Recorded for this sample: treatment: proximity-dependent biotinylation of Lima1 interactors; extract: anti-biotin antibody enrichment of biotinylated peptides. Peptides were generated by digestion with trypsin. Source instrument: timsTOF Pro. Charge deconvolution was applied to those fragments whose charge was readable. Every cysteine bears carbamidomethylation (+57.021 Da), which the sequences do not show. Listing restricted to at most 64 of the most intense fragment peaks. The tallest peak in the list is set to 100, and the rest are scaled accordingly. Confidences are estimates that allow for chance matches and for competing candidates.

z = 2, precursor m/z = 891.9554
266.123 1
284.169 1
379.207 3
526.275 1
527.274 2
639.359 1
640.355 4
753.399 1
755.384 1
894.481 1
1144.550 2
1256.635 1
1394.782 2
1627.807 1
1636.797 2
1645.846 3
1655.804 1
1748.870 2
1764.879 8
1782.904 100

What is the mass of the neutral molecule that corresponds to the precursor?
1781.896 Da; that is (m/z − 1.00728) times 2.

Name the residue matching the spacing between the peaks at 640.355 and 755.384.
The spacing comes out at 115.029. That corresponds to aspartate (D), residue mass 115.027.

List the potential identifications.
1. HQLFINFQDLGWHK	0.99

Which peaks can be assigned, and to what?
1782.904,p
640.355,y5
1645.846,y13
379.207,b3
527.274,y4
1636.797,b13
1144.550,y9
639.359,b5
266.123,b2
1256.635,b10
753.399,b6
526.275,b4
755.384,y6
284.169,y2